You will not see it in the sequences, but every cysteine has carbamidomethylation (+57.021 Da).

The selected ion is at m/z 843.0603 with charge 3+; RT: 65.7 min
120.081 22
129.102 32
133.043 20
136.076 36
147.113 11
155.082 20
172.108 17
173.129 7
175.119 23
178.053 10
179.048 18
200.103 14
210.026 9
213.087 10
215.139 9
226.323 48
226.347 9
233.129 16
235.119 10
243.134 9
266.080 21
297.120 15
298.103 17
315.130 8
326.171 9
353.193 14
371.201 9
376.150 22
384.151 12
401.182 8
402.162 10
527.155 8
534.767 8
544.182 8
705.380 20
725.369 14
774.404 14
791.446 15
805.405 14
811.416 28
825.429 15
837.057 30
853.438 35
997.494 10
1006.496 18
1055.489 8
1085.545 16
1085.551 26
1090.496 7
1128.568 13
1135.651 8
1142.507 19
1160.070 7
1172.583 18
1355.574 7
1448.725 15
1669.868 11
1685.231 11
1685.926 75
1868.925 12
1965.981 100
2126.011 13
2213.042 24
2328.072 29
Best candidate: QADSCPYGTVYLSPPADTSWRR
Conf.: 99%
Also possible: none
Formula: C110H163N31O36S; Calculated mass: 2526.1598 Da; Mass error: -0.3 ppm; Intensity explained: 47%; Cleavages seen: 12 of 21; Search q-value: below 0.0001; Precursor neutral mass: 2526.159 Da
Annotation:
120.081 22 ?
129.102 32 ?
133.043 20 imm(C(cam))
136.076 36 imm(Y)
147.113 11 ?
155.082 20 ?
172.108 17 a(2)
173.129 7 ?
175.119 23 y(1)
178.053 10 ?
179.048 18 ?
200.103 14 b(2)
210.026 9 ?
213.087 10 ?
215.139 9 ?
226.323 48 ?
226.347 9 ?
233.129 16 ?
235.119 10 ?
243.134 9 ?
266.080 21 ?
297.120 15 b(3)-H2O
298.103 17 b(3)-NH3
315.130 8 b(3)
326.171 9 ?
353.193 14 y(5)++
371.201 9 ?
376.150 22 ?
384.151 12 b(4)-H2O
401.182 8 ?
402.162 10 b(4)
527.155 8 ?
534.767 8 y(9)-NH3++
544.182 8 b(5)-H2O
705.380 20 y(5)
725.369 14 ?
774.404 14 y(13)++
791.446 15 ?
805.405 14 ?
811.416 28 ?
825.429 15 ?
837.057 30 precursor-H2O+++
853.438 35 y(15)++
997.494 10 ?
1006.496 18 ?
1055.489 8 ?
1085.545 16 ?
1085.551 26 y(9)
1090.496 7 ?
1128.568 13 ?
1135.651 8 ?
1142.507 19 ?
1160.070 7 ?
1172.583 18 y(10)
1355.574 7 ?
1448.725 15 y(12)
1669.868 11 ?
1685.231 11 ?
1685.926 75 ?
1868.925 12 y(16)
1965.981 100 y(17)
2126.011 13 y(18)
2213.042 24 y(19)
2328.072 29 y(20)

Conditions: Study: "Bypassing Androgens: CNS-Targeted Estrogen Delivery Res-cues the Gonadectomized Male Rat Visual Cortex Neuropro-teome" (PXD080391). Sample from Rattus norvegicus. Recorded for this sample: strain: Brown Norway; material: visual cortex. Digestion protease: trypsin. MS instrument: Orbitrap Exploris 480.